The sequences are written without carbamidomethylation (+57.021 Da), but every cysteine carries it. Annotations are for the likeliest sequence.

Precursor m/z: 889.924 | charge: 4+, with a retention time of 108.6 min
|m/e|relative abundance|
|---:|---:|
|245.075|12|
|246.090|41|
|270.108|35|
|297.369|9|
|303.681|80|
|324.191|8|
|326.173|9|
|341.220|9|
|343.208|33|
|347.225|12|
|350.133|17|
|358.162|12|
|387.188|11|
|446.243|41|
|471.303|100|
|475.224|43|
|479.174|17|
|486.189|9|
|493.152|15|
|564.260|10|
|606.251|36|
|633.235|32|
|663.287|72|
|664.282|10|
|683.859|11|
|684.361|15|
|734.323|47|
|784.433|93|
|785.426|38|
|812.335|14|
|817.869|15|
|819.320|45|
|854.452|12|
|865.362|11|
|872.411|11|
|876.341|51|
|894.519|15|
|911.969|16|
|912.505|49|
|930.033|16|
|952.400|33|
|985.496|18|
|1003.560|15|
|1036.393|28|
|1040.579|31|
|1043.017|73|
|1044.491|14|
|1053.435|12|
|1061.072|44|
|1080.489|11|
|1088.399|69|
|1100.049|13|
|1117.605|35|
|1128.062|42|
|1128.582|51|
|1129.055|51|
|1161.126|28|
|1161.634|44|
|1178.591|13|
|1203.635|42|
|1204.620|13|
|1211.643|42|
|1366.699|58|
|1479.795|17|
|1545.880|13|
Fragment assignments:
| m/z | ion |
|---|---|
| 343.208 | y3 +PAR |
| 471.303 | y4 +K |
| 784.433 | y7 +PTD |
| 1040.579 | y9 +QK |
| 1203.635 | y10 +Y |
| 1366.699 | y11 +Y |
| 683.859 | y11^2 |
| 1479.795 | y12 +I |
| 854.452 | y14^2 +DI |
| 911.969 | y15^2 +D |
| 985.496 | y16^2 +F |
| 1043.017 | y17^2 +D |
| 1128.062 | y19^2 +GI |
| 1178.591 | y20^2 +T |
| 633.235 | b5 |
| 819.320 | b6 +W |
| 876.341 | b7 +G |
| 1088.399 | b9 +PD |
| 894.519 | y8-H2O |
| 486.189 | b4-H2O |
| 812.335 | b7-CH4SO |
| 270.108 | int. GPD |
| 387.188 | int. DLTG |
| 493.152 | int. DFDD |
| 684.361 | y11^2 iso1 |
Peptide call: M[+15.9949]PMQEWGPDLTGIDFDDIIYYQKPTDKPAR
Conf.: 0.65
Competing matches: MPM[+15.9949]QEWGPDLTGIDFDDIIYYQKPTDKPAR (prob. 0.30)
Protein match: Fe-S cluster assembly protein SufB (sufB, A0AAX1K1K6) | Organism: Streptococcus mutans | Measured neutral mass: 3555.667 Da

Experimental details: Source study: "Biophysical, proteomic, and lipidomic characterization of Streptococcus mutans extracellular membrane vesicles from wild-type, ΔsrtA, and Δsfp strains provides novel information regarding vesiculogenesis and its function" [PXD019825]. Organism of origin: Streptococcus mutans serotype C. Sample details: material: cytoplasmic membrane; medium: Terleckyj defined medium; genotype: wild type. Digestion of the proteins employed trypsin. Instrument of acquisition: Q Exactive HF.